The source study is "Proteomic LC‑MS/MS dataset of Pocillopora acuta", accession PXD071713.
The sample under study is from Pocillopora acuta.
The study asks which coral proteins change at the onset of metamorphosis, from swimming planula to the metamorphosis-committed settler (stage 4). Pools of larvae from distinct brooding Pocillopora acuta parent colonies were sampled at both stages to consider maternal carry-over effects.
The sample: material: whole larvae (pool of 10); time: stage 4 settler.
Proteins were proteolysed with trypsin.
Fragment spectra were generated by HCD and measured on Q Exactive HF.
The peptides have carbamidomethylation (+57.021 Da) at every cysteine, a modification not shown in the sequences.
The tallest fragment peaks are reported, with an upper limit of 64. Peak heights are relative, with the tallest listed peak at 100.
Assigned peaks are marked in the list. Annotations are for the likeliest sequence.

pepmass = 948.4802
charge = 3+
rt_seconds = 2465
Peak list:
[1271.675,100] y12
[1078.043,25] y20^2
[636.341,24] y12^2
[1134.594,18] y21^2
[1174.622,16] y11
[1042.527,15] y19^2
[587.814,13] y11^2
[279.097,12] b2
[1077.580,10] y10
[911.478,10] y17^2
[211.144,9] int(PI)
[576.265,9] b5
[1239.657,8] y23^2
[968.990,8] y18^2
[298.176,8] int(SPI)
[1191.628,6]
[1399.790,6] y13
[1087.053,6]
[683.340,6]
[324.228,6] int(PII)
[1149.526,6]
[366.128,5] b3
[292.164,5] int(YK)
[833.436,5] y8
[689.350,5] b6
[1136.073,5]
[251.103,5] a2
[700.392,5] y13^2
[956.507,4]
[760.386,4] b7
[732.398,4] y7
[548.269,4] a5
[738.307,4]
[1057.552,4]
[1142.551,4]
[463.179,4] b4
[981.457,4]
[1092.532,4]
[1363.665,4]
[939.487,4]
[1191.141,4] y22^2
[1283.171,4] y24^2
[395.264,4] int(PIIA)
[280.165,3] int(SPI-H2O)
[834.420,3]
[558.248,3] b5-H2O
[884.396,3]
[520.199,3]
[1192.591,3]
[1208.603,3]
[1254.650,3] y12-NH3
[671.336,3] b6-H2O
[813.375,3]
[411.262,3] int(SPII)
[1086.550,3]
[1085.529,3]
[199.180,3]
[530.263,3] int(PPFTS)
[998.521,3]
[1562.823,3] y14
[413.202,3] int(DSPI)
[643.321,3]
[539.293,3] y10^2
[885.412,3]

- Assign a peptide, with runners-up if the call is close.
  YDSPIIAFDGTTYKPPPFTSSGNVLR (confidence 99%)

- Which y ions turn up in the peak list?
  y7, y8, y10, y11, y12, y13, y14, y17, y18, y19, y20, y21, y22, y23 and y24.

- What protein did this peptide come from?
  Sushi, von Willebrand factor type A, EGF and pentraxin domain-containing protein 1 (pdam_00004327, A0A3M6T8D1, Pocillopora damicornis), residues 2432 to 2457 (other genes whose proteins hold it: 1).